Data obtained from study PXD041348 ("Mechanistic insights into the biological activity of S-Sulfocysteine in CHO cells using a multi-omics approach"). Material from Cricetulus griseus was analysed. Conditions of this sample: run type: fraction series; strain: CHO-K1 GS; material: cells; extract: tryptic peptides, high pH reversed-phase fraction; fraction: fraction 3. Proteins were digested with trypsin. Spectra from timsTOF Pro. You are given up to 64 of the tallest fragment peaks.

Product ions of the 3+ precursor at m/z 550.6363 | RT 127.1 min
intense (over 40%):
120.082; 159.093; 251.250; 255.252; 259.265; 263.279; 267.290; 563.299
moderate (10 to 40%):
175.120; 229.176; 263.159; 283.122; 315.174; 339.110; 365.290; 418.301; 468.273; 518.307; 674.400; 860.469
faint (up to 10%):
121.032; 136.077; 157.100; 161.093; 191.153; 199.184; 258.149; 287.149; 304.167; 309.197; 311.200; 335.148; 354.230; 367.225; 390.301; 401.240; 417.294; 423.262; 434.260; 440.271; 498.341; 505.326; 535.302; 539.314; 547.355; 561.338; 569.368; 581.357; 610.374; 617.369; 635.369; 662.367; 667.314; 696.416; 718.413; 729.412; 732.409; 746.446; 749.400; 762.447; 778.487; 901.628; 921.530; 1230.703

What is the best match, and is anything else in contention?
1. [TMTpro]-EEVQWGVFVPR [near certain]

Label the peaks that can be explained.
y1: 175.120
y4: 518.307
y5: 617.369
y5(2+): 309.197
y6: 674.400
y7: 860.469
b1: 434.260
b2: 563.299
b3: 662.367
a2: 535.302
internal-GVF: 304.167
immonium F: 120.082
immonium W: 159.093